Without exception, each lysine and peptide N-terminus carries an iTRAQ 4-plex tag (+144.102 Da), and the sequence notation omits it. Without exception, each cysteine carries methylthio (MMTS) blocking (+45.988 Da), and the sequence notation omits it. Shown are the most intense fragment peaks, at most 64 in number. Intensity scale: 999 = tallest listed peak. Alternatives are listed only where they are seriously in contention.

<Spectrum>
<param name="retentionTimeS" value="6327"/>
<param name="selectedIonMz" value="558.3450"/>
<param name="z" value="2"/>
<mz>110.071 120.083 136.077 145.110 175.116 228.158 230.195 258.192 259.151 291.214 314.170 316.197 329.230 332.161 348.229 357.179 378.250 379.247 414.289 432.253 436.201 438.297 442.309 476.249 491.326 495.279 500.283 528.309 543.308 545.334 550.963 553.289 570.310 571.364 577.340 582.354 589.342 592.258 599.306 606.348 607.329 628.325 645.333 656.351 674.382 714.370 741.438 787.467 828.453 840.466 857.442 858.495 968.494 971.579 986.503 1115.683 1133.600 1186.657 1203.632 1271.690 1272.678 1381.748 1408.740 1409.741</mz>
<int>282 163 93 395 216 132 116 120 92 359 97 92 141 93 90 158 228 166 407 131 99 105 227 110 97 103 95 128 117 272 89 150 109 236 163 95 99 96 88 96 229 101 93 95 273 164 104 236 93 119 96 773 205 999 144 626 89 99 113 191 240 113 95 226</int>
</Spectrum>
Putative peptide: IALELGSLR (firm)
Molecular formula: C47[13C]3H90N13[15N]O14
Precursor mass error: -6.9 ppm
Explained intensity: 34%
Cleavages seen: 6 of 8
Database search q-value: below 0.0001
Protein: Type I polyketide synthase (DN052_11300, A0A2W1KGV0)
Protein positions: 2162-2170
Precursor neutral mass: 1114.675 Da
Annotated peaks: whole tag 145.110 | y1 175.116 | a1 230.195 | b1 258.192 | int ALE 314.170 | b2 329.230 | y4 432.253 | b3 442.309 | y5-NH3 528.309 | y5 545.334 | b4 571.364 | y6 674.382 | y7 787.467 | y8 858.495 | precursor 1115.683

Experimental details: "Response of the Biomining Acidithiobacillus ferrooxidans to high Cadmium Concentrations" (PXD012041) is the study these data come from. The biological material was derived from Acidithiobacillus ferrooxidans ATCC 53993. The sample: strain: ATCC 53993; material: cells; itraq mix: control (114), adapted to 100 mM CdSO4 (115), 60 min shock in 75 mM CdSO4 (116). Protease used: trypsin. Spectrometer: TripleTOF 5600.